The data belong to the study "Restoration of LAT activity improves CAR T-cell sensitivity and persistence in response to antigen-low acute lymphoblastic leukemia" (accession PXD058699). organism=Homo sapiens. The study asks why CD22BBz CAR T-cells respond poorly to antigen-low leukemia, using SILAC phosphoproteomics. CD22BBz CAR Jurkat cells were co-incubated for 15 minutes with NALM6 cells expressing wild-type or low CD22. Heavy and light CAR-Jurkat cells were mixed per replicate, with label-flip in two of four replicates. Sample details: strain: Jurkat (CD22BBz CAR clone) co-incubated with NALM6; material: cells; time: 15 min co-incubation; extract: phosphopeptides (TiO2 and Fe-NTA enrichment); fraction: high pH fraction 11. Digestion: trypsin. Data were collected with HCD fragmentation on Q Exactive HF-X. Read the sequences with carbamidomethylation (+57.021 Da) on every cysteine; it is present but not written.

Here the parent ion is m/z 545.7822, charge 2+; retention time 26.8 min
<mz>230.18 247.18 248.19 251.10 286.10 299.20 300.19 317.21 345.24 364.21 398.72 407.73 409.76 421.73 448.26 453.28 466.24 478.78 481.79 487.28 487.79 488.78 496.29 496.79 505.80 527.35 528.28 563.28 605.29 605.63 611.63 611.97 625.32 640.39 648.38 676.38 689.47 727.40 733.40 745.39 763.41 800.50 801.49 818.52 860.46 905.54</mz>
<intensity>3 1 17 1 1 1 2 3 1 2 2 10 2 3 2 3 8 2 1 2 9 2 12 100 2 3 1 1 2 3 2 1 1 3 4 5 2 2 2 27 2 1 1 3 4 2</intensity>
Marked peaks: y2-H2O (230.18), y2 (248.19), b3-H2O (286.10), y3-H3PO4 (317.21), y6-H3PO4^2 (345.24), y7-H3PO4^2 (409.76), b8-H3PO4^2 (421.73), y8-H3PO4^2 (453.28), b4 (466.24), precursor-H3PO4^2 (496.79), y5-H3PO4 (527.35), y4 (528.28), b5 (563.28), y5 (625.32), a6 (648.38), b6 (676.38), y6-H3PO4 (689.47), b7-H3PO4 (745.39), y7-H3PO4 (818.52), y8-H3PO4 (905.54)
ID: SSER[Label:13C(6)]PLS[Phospho]PK[Label:2H(4)] - very strong, 99%
PTMs: a heavy SILAC label on R4, phosphorylation on S7 and a SILAC label on K9; Chemical formula: C36[13C]6H70[2H]4N13O18P; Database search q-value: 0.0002; Taxon: Homo sapiens; Precursor neutral mass: 1089.550 Da; Stretches of unproven order: S1-R4, P8-K9